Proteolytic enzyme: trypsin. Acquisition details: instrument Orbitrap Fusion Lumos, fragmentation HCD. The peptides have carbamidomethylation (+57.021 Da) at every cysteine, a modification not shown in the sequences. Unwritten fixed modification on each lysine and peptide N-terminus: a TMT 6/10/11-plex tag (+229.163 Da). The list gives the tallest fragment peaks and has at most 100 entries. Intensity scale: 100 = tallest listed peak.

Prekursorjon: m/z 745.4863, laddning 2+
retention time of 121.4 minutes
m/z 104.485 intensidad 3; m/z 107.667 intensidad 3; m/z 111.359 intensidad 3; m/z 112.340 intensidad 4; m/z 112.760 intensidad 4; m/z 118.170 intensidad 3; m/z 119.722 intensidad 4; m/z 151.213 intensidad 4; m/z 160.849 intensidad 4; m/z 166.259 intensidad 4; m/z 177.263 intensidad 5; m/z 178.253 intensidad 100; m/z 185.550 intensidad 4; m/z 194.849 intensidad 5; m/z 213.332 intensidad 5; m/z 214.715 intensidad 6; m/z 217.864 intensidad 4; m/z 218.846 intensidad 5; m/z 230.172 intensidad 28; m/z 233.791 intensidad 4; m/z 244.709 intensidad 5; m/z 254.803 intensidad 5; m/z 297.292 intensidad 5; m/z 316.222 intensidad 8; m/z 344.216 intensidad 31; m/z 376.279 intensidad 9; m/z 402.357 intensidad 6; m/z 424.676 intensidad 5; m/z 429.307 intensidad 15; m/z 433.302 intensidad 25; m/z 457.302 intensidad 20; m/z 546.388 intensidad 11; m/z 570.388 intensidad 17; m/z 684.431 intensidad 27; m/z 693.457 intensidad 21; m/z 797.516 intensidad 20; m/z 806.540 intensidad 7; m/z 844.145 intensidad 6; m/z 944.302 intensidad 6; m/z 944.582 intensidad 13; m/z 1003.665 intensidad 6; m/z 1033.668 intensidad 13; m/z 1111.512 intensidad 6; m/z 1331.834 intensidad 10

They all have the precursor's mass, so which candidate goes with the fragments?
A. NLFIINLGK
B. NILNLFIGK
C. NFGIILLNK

Option B. b and y ions that find a matching peak: 7 for A, 12 for B and 2 for C.

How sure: confident, 99%
Explained peaks: {"344.216": "b_1", "230.172": "tag ion", "684.431": "b_4", "433.302": "y_2", "693.457": "y_4", "457.302": "b_2", "797.516": "b_5", "570.388": "b_3", "429.307": "a_2", "944.582": "b_6", "1033.668": "y_7", "546.388": "y_3", "376.279": "y_1", "316.222": "a_1", "806.540": "y_5"}